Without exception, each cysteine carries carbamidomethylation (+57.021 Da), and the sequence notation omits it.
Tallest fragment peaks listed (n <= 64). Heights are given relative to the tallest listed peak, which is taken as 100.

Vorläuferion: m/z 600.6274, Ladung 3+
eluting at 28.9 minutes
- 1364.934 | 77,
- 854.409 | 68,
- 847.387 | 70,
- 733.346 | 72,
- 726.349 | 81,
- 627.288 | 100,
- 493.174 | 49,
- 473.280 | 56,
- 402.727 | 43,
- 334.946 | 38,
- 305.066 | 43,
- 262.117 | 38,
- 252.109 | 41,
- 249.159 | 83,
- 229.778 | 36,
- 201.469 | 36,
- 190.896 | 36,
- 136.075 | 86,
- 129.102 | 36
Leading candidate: NHVFEVQVNGGNTEQK
Certainty: 90%
PTMs: none | Calculated mass: 1798.8598 Da | Precursor error: +0.3 ppm | Explained intensity: 43% | Bond coverage: 6 of 15 | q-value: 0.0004 | Protein match: 60S ribosomal protein L3 (GSPATT00002362001, A0DGR6) | Position in protein: 175-190 | Taxon: Paramecium tetraurelia
Peak identities: y1-H2O (129.102), b2 (252.109), b5 (627.288), b6 (726.349), y7 (733.346), y8 (847.387), b7 (854.409)

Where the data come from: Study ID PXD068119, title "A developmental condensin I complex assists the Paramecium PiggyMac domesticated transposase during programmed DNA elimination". The sample derives from Paramecium tetraurelia. The study asks how the Paramecium PiggyMac (Pgm) domesticated transposase and its PgmL partners are targeted during programmed DNA elimination. Proximity labelling proteomes of Pgm and PgmL4a revealed condensin I subunits, and immunoprecipitations of a developmental condensin tested its physical links to the cleavage machinery. Digestion protease: trypsin. For these measurements the instrument was timsTOF Pro 2.